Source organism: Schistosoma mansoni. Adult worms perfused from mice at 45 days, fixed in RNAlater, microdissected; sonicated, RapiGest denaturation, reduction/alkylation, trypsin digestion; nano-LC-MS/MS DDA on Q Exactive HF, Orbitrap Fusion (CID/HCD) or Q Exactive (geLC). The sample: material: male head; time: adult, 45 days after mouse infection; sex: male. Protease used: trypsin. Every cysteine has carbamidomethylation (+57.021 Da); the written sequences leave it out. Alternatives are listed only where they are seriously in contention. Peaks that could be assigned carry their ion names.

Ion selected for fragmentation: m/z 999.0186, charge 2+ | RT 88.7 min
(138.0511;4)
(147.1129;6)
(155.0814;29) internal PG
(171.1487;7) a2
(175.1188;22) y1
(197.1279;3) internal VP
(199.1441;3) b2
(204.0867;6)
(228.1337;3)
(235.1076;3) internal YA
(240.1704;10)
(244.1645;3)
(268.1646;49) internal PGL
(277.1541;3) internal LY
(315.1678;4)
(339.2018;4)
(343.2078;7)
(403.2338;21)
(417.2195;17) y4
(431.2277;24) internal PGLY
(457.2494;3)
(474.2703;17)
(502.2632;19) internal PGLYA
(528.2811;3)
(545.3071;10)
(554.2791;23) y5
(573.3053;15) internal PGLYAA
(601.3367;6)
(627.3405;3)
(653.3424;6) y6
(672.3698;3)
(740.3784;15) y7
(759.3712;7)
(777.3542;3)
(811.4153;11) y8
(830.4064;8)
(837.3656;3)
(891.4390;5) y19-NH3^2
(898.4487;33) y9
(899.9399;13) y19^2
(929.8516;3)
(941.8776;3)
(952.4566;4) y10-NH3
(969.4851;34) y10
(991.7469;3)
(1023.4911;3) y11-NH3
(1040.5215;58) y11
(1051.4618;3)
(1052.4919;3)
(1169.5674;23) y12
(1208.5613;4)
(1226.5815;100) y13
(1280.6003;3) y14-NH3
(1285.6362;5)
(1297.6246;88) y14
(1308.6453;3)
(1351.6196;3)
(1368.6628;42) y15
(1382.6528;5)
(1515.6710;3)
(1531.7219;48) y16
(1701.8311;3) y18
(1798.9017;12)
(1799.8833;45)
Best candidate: VVPGLYAAGEAASASVHGANR, 0.90
Precursor error: +5.0 ppm | Backbone bonds with an ion: 16 of 20 | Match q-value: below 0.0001 | Protein match: Succinate dehydrogenase [ubiquinone] flavoprotein subunit, mitochondrial (G4LY63) | Protein positions: 416-436 | Taxon: Schistosoma mansoni | Measured neutral mass: 1996.023 Da | Order taken from the database: G4-L5, G18-N20